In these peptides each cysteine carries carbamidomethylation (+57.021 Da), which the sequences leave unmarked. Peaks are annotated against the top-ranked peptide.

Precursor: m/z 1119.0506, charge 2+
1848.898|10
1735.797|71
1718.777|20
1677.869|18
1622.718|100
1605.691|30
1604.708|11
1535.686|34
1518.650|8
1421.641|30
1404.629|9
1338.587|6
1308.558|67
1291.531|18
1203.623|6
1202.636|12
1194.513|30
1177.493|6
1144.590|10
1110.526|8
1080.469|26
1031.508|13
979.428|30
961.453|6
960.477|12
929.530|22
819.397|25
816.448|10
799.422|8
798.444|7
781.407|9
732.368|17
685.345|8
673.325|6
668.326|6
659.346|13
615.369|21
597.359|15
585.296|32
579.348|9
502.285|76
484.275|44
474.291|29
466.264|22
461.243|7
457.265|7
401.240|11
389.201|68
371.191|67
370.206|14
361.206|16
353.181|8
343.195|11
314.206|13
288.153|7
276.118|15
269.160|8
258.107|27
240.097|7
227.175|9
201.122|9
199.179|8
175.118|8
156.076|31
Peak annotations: y1+ = 156.076, y2+ = 269.160, y3+ = 370.206, y5+ = 585.296, y6+ = 732.368, y7+ = 819.397, y8+ = 979.428, y9+ = 1080.469, y10+ = 1194.513, y11+ = 1308.558, y12+ = 1421.641, y13+ = 1535.686, y14+ = 1622.718, y15+ = 1735.797, y16+ = 1848.898, b3+ = 276.118, b4+ = 389.201, b5+ = 502.285, b6+ = 615.369, b8+ = 816.448, b9+ = 929.530, y10-NH3+ = 1177.493, y11-NH3+ = 1291.531, y12-NH3+ = 1404.629, y13-NH3+ = 1518.650, y14-H2O+ = 1604.708, y14-NH3+ = 1605.691, y15-NH3+ = 1718.777, b3-H2O+ = 258.107, b4-H2O+ = 371.191, b5-H2O+ = 484.275, b6-H2O+ = 597.359, b8-NH3+ = 799.422, a4+ = 361.206, a5+ = 474.291, precursor-NH3++ = 1110.526, int(LI-CO) = 199.179, int(SL) = 201.122, int(LI) = 227.175, int(SSL) = 288.153, int(SLI) = 314.206, int(SSLI) = 401.240
Rank 1: TSSLIISNLNNTCSFTNTIH
Conf.: secure, 99%
Modifications: only the fixed ones; Formula: C94H153N27O34S; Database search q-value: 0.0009; Neutral mass: 2236.087 Da; Order taken from the database: T1-S3, T16-N17

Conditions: Enzyme: trypsin. Tandem mass spectra were obtained on Q Exactive by means of HCD fragmentation.